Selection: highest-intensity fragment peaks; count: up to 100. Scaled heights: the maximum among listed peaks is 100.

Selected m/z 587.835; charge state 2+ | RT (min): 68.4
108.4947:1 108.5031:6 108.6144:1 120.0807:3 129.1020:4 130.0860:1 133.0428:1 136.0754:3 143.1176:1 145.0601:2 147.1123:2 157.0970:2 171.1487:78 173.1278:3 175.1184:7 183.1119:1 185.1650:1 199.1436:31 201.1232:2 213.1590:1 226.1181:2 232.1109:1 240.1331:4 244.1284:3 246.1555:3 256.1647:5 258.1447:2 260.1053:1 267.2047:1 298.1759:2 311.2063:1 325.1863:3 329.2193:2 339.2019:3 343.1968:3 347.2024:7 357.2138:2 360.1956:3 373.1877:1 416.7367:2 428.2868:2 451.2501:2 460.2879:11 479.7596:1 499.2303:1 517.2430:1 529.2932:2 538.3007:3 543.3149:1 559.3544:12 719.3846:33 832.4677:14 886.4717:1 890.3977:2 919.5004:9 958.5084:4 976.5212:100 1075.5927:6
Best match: VVGSLC[Carbamidomethyl]VLTAR
Estimated probability: 0.99
Formula: C50H91N15O15S
Monoisotopic mass: 1173.6540 Da
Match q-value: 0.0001
Observed mass: 1173.655 Da
What each peak is: 129.1020 (internal-VG-28), 133.0428 (imm(C(cam))), 145.0601 (internal-GS), 157.0970 (internal-VG), 171.1487 (a2), 173.1278 (internal-SL-28), 175.1184 (y1), 183.1119 (internal-SL-18), 185.1650 (internal-VL-28), 199.1436 (b2), 201.1232 (internal-SL), 213.1590 (internal-VL), 226.1181 (internal-VGS-18), 232.1109 (internal-C[Carbamidomethyl]V-28), 240.1331 (internal-GSL-18), 244.1284 (internal-VGS), 246.1555 (y2), 256.1647 (b3), 258.1447 (internal-GSL), 260.1053 (internal-C[Carbamidomethyl]V), 325.1863 (b4-18), 343.1968 (b4), 347.2024 (y3), 357.2138 (internal-VGSL), 360.1956 (y6^2), 373.1877 (internal-LC[Carbamidomethyl]V), 416.7367 (y7^2), 451.2501 (y8-18^2), 460.2879 (y4), 479.7596 (y9-18^2), 529.2932 (y10-18^2), 538.3007 (y10^2), 559.3544 (y5), 719.3846 (y6), 832.4677 (y7), 919.5004 (y8), 958.5084 (y9-18), 976.5212 (y9), 1075.5927 (y10)

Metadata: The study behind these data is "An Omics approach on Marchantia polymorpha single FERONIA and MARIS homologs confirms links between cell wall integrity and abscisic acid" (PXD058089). Sampled organism(s): Marchantia polymorpha. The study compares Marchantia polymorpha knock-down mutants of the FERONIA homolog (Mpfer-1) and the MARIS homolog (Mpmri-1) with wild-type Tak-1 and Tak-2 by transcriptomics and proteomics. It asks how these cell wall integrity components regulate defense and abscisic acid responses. Recorded for this sample: run type: fraction series; material: thallus with rhizoids; pooled conditions: Tak-1, Tak-2, Mpfer-1, Mpmri-1; extract: strong cation exchange fractionation; fraction: SCX fraction 7. Cleavage enzyme: trypsin. Note that the data were acquired on Q Exactive Plus with HCD fragmentation.